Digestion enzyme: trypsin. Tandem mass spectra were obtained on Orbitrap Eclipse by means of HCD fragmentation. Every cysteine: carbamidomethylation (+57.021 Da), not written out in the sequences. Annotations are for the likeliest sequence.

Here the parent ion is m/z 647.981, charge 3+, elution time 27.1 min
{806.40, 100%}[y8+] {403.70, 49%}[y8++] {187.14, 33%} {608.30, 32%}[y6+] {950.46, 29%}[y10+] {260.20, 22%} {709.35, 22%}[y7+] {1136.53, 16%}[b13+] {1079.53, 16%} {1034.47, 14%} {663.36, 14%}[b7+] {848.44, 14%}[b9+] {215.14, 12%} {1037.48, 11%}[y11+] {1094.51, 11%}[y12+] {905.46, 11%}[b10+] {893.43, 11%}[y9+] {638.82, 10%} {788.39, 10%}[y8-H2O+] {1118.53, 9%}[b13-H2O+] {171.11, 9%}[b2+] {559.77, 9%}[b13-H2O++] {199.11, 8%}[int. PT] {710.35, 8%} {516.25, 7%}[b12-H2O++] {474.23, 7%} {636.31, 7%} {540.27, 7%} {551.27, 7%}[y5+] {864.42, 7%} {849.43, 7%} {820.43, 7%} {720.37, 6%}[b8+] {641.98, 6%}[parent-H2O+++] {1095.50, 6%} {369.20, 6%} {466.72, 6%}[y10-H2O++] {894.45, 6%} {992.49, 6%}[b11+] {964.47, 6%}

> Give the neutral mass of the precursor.
It is 1940.921 Da, since (m/z − 1.00728) × 3 gives that value.

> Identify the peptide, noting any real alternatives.
GLVHAGQGQGSGSPTGTSSTR
Posterior probability: 99%
Next best: nothing close

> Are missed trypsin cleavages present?
The peptide contains none.

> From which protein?
Mitochondrial potassium channel isoform X1 (Ccdc51, A0A9J7FZA2), residues 274 to 294; number of other genes with the same peptide: 1.

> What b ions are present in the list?
b2, b7, b8, b9, b10, b11 and b13.